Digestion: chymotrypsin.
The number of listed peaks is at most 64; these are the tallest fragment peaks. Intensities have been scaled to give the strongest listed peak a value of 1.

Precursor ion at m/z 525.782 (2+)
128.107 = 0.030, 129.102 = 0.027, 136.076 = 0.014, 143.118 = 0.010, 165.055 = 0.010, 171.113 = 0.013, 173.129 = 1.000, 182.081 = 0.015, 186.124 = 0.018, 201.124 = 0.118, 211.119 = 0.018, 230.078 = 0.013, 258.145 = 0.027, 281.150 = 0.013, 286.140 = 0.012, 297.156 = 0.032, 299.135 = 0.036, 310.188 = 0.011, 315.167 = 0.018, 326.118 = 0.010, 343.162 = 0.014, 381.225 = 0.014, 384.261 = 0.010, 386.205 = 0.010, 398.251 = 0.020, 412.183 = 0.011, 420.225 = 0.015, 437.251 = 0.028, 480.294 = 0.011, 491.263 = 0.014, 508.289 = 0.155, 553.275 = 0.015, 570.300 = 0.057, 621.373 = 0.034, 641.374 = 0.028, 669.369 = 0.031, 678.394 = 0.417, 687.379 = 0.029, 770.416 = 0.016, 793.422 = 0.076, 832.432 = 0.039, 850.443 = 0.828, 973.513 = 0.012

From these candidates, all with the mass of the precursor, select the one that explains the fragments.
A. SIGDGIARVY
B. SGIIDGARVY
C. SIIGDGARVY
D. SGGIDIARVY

A, which is SIGDGIARVY. The b and y ion matches total 11 for A, 7 for B, 7 for C and 7 for D.

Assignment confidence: firm
Assignments:
182.081: y_1
281.150: y_2
437.251: y_3
508.289: y_4
621.373: y_5
678.394: y_6
793.422: y_7
850.443: y_8
201.124: b_2
258.145: b_3
770.416: b_8
420.225: y_3-NH3
491.263: y_4-NH3
832.432: y_8-H2O
412.183: b_5-H2O
173.129: a_2
143.118: internal IG-CO
171.113: internal IG
230.078: internal GDG
286.140: internal IGD
343.162: internal IGDG
398.251: internal GIAR
136.076: imm(Y)